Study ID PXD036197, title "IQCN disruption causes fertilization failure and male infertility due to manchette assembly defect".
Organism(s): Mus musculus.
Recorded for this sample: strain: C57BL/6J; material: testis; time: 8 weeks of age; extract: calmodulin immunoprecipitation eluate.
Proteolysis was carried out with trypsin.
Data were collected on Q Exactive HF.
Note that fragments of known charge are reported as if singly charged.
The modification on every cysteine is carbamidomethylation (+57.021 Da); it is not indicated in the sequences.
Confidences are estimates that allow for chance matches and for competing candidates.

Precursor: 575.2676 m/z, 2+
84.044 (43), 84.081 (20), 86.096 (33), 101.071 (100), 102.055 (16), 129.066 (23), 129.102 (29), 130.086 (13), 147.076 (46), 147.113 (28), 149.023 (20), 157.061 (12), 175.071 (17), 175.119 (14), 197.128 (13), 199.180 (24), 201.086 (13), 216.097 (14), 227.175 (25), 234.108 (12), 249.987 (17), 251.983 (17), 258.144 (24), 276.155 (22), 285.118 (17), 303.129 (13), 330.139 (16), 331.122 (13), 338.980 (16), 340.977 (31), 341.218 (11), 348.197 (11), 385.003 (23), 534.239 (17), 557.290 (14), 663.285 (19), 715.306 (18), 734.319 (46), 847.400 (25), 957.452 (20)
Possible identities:
#1 SSQLAEEEEK 99%
Molecular formula: C46H76N12O22
Calculated mass: 1148.5197 Da
Mass error: +0.8 ppm
Bonds covered: 7 of 9
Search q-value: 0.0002
From protein: Myosin-10 (Myh10, Q61879)
Location: 1012-1021
Residues the ladder does not order: none
Matched peaks: immonium Q (101.071) | a2 (147.076) | y6 (734.319) | immonium E-H2O (84.044) | immonium L/I (86.096) | y1-H2O (129.102) | y1 (147.113) | y7 (847.400) | y2-H2O (258.144) | y2 (276.155) | y8-H2O (957.452) | immonium K-NH3 (84.081) | y5 (663.285) | b2 (175.071) | y4 (534.239) | b3-H2O (285.118) | immonium E (102.055) | y1-NH3 (130.086) | b3 (303.129) | b2-H2O (157.061)